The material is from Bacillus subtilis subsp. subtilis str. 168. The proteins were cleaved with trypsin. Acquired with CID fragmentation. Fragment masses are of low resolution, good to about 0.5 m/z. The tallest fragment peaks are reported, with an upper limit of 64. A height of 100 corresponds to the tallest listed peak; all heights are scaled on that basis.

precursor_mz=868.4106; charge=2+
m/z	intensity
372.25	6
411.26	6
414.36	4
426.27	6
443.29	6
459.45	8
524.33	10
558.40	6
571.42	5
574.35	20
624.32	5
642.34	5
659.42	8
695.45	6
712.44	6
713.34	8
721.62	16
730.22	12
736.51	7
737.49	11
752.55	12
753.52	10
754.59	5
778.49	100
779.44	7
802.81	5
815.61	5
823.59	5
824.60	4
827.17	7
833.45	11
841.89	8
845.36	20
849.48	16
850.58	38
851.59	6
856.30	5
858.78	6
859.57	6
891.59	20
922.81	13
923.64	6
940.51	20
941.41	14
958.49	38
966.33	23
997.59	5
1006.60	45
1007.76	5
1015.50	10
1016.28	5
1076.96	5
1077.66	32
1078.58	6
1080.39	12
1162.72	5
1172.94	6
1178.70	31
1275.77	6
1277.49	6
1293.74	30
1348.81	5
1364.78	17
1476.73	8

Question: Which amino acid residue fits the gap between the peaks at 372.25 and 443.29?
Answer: The step is 71.04; alanine (A) has residue mass 71.04 and matches it.

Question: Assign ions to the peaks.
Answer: 459.45: y4; 574.35: y5; 721.62: y6; 778.49: y7; 891.59: y8; 1006.60: y9; 1077.66: y10; 1178.70: y11; 1293.74: y12; 1364.78: y13; 372.25: b4; 443.29: b5; 558.40: b6; 659.42: b7; 845.36: b9; 958.49: b10; 1015.50: b11; 1162.72: b12; 1277.49: b13; 1476.73: b15; 1275.77: y12-H2O; 426.27: b5-NH3; 642.34: b7-NH3; 712.44: b8-H2O; 713.34: b8-NH3; 940.51: b10-H2O; 997.59: b11-H2O; 779.44: y7 13C; 941.41: b10-H2O 13C; 1007.76: y9 13C; 1078.58: y10 13C

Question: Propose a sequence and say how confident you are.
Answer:
1. ADNAADTADIGFDAQLK (99%)